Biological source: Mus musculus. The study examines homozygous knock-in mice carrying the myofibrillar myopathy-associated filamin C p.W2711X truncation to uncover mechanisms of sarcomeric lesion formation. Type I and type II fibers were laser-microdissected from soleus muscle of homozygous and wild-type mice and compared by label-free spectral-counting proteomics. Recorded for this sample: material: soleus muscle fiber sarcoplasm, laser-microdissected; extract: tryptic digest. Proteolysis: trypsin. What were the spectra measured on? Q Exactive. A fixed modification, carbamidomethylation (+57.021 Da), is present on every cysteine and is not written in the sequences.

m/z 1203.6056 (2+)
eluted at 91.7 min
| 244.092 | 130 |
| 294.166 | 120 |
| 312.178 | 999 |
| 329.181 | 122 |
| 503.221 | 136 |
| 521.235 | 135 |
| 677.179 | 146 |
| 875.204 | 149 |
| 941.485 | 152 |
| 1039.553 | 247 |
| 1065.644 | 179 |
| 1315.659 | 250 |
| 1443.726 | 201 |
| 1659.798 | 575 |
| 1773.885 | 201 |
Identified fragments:
- y2 +HR, 312.178
- y9, 1039.553
- y11 +FE, 1315.659
- y12 +Q, 1443.726
- y14 +DT, 1659.798
- b5, 521.235
- y2-H2O, 294.166
- b5-H2O, 503.221
- internal-TNI, 329.181
Best hit: ASFTNIIDTQFEVTGLLEDHR (probable, 90%)
Modified residues: none
Calculated mass: 2405.1863 Da
Matched intensity: 74%
Cleavages seen: 6 of 20
Source protein: Titin (Ttn, A2ASS6)
Position in protein: 24277-24297
Observed mass: 2405.197 Da
Order not fixed by the main ion series: A1-N5, D8-T9, F11-E12, V13-D19, H20-R21